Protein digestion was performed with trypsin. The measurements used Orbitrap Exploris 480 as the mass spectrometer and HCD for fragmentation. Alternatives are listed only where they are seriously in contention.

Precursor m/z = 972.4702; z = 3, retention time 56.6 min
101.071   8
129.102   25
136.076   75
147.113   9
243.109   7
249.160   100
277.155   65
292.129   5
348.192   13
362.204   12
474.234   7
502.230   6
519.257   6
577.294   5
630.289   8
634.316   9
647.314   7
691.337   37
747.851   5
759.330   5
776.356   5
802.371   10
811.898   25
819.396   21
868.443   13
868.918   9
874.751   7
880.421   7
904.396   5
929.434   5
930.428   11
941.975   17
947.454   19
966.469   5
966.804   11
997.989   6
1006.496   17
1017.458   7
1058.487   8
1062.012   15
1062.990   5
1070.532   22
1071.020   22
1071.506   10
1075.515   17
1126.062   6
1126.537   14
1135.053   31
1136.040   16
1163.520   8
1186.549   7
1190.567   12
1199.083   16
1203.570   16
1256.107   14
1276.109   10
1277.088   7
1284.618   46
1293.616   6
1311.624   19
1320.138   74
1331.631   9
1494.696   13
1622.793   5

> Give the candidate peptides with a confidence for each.
YLAGNQEQEFLKYQQQQQGGSQSQK (confidence 99%)

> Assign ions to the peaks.
147.113 is y1+, 362.204 is y3+, 577.294 is y5+, 634.316 is y6+, 691.337 is y7+, 819.396 is y8+, 947.454 is y9+, 474.234 is y9++, 1075.515 is y10+, 1203.570 is y11+, 1331.631 is y12+, 1494.696 is y13+, 747.851 is y13++, 1622.793 is y14+, 811.898 is y14++, 868.443 is y15++, 941.975 is y16++, 1006.496 is y17++, 1070.532 is y18++, 1135.053 is y19++, 1199.083 is y20++, 1256.107 is y21++, 1284.618 is y22++, 1320.138 is y23++, 880.421 is y23+++, 277.155 is b2+, 348.192 is b3+, 519.257 is b5+, 647.314 is b6+, 776.356 is b7+, 1293.616 is b11+, 129.102 is y1-H2O+, 802.371 is y8-NH3+, 930.428 is y9-NH3+, 1058.487 is y10-NH3+, 1186.549 is y11-NH3+, 997.989 is y17-NH3++, 1062.012 is y18-NH3++, 1126.537 is y19-NH3++, 1190.567 is y20-NH3++, 1311.624 is y23-NH3++, 502.230 is b5-NH3+, 630.289 is b6-NH3+, 759.330 is b7-NH3+, 249.160 is a2+, 966.469 is parent-H2O+++, 966.804 is parent-NH3+++, 243.109 is internal-NQ, 292.129 is internal-YQ, 101.071 is imm(Q), 136.076 is imm(Y)